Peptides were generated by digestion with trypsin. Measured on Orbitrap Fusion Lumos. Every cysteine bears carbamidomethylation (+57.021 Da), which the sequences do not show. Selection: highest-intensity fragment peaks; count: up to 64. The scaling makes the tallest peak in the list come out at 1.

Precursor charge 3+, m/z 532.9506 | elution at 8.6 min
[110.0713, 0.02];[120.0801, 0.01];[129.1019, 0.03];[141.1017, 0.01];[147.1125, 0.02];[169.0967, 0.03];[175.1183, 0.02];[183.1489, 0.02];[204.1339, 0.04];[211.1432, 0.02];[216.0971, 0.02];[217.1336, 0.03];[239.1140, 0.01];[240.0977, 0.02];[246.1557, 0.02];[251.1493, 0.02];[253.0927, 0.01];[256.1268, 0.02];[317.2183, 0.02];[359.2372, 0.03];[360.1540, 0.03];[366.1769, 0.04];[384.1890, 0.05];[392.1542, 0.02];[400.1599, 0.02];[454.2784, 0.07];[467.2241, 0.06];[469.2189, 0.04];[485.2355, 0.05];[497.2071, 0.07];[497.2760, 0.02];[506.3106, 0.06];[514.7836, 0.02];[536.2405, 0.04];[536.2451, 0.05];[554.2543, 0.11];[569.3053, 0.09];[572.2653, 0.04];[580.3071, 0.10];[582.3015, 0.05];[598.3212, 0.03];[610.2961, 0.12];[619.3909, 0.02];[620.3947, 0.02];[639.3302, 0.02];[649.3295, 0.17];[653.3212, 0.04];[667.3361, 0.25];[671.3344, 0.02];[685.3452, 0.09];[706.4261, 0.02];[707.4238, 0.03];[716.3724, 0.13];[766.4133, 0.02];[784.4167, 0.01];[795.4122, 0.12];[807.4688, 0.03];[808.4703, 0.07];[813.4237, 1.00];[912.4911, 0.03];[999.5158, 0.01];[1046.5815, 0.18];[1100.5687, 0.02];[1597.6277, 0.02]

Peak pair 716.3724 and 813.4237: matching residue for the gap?
A gap of 97.0513 fits proline (P), residue mass 97.0528.

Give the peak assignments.
- immonium H, 110.0713
- immonium F, 120.0801
- y1-H2O, 129.1019
- internal PA-CO, 141.1017
- y1, 147.1125
- internal PA, 169.0967
- a2, 183.1489
- y2, 204.1339
- b2, 211.1432
- internal SQ, 216.0971
- internal HL, 251.1493
- internal DH, 253.0927
- internal PAS, 256.1268
- y3, 317.2183
- internal PFD, 360.1540
- internal DHL, 366.1769
- internal PASQ, 384.1890
- internal FDH, 400.1599
- y4, 454.2784
- internal PASQT, 485.2355
- b5, 497.2760
- y5, 569.3053
- internal PASQTS, 572.2653
- b6-H2O, 580.3071
- b6, 598.3212
- internal PFDHL, 610.2961
- y12-H2O^2+, 649.3295
- b7-H2O, 667.3361
- b7, 685.3452
- y6, 716.3724
- b8-H2O, 766.4133
- b8, 784.4167
- y7-H2O, 795.4122
- y7, 813.4237
- y8, 912.4911
- y9, 999.5158
- y10, 1100.5687

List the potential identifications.
IPASQTSVPFDHLGK [99%]

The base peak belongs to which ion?
The peak at m/z 813.4237 is y7: the last 7 residues (PFDHLGK), charge 1+.

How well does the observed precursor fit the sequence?
The deviation from the calculated m/z of 532.9509 is -0.5 ppm.